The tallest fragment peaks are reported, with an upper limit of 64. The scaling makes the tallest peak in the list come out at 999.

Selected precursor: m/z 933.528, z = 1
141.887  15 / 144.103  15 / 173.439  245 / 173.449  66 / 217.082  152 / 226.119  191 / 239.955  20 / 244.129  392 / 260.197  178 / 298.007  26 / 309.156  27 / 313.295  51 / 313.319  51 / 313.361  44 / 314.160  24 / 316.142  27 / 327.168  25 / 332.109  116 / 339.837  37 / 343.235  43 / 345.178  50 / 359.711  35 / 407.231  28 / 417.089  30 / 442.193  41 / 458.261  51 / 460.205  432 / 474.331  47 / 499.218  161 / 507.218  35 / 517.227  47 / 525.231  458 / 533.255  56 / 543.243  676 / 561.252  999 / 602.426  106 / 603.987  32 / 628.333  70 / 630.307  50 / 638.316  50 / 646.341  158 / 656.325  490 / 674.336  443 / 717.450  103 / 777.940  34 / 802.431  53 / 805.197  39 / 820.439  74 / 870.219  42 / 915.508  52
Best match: SEDKTIKI [99%]
Theoretical neutral mass: 932.5179 Da | Bonds covered: 6 of 7 | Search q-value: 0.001 | Protein match: POC1 centriolar protein homolog B (POC1B, Q8TC44) | Protein positions: 163-170 | Taxon: Homo sapiens | Stretches of unproven order: S1-E2
Peak labels:
141.887  15 = n/a / 144.103  15 = n/a / 173.439  245 = n/a / 173.449  66 = n/a / 217.082  152 = b2 / 226.119  191 = n/a / 239.955  20 = n/a / 244.129  392 = int DK / 260.197  178 = y2 / 298.007  26 = n/a / 309.156  27 = n/a / 313.295  51 = n/a / 313.319  51 = n/a / 313.361  44 = n/a / 314.160  24 = n/a / 316.142  27 = n/a / 327.168  25 = int DKT-H2O / 332.109  116 = b3 / 339.837  37 = n/a / 343.235  43 = int KTI / 345.178  50 = int DKT / 359.711  35 = n/a / 407.231  28 = n/a / 417.089  30 = n/a / 442.193  41 = b4-H2O / 458.261  51 = int DKTI / 460.205  432 = b4 / 474.331  47 = y4 / 499.218  161 = n/a / 507.218  35 = n/a / 517.227  47 = n/a / 525.231  458 = n/a / 533.255  56 = a5 / 543.243  676 = b5-H2O / 561.252  999 = b5 / 602.426  106 = y5 / 603.987  32 = n/a / 628.333  70 = n/a / 630.307  50 = n/a / 638.316  50 = n/a / 646.341  158 = a6 / 656.325  490 = b6-H2O / 674.336  443 = b6 / 717.450  103 = y6 / 777.940  34 = n/a / 802.431  53 = b7 / 805.197  39 = n/a / 820.439  74 = n/a / 870.219  42 = n/a / 915.508  52 = precursor-H2O

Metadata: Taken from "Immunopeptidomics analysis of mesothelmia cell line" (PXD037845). Organism: Homo sapiens. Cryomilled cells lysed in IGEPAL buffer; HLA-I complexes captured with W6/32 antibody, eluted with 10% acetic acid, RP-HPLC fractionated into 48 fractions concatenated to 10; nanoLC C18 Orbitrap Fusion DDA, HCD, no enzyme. Was there a digestion step? No, the peptides were measured without protease treatment. The mass spectrometer was Orbitrap Fusion.